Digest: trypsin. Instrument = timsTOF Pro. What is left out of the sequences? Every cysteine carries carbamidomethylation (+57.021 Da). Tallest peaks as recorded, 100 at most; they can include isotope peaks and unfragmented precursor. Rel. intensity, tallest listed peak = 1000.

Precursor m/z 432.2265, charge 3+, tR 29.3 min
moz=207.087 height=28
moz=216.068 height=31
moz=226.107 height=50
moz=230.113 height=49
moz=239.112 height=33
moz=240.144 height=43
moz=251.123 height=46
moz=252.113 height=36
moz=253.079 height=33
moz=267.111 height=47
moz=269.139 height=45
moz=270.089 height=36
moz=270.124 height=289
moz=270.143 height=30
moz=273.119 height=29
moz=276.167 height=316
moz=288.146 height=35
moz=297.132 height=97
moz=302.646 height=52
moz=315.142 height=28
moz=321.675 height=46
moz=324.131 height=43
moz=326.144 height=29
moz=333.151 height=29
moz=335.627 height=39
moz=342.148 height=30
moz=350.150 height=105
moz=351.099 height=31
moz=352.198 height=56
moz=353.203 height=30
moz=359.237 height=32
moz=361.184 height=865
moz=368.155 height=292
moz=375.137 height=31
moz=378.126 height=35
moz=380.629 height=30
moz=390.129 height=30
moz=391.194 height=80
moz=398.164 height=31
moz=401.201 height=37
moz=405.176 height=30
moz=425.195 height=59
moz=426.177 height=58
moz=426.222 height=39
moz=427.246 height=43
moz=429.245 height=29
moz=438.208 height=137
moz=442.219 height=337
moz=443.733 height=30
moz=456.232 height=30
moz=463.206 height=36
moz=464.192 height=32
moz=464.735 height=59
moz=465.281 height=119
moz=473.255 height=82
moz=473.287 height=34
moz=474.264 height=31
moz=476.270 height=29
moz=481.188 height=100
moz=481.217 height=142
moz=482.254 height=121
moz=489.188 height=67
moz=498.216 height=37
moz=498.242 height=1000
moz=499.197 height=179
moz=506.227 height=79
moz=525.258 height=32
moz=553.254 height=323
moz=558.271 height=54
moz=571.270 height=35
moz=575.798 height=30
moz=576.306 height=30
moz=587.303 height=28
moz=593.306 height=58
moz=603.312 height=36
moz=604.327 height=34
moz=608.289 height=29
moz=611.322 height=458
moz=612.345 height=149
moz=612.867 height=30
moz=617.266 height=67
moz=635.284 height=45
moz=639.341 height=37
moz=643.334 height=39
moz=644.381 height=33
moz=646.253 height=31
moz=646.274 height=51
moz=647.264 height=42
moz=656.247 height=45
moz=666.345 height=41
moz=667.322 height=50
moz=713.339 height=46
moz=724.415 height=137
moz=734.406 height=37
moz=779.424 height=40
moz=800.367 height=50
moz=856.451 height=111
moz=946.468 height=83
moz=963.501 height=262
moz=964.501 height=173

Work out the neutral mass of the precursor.
It comes to 1293.658 Da, via (m/z − 1.00728) × 3.

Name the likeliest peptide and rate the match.
QWQQLLHGER, confident, 99%

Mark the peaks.
498.242 y4, 361.184 y3, 611.322 y5, 553.254 b4-H2O, 963.501 y8-NH3, 964.501 y8-NH3 isotope, 481.217 y4-NH3, 724.415 y6, 482.254 y8-NH3++, 297.132 b2-H2O, 425.195 b3-H2O, 593.306 y5-H2O, 426.177 b3-NH3, 667.322 b5-NH3, 324.131 internal HGE, 666.345 b5-H2O, 779.424 b6-H2O, 426.222 parent-H2O+++, 571.270 b4, 315.142 b2

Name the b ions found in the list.
b2 and b4.

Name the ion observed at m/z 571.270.
That's b4 at m/z 571.270, in other words the first 4 residues (QWQQ), charge 1+.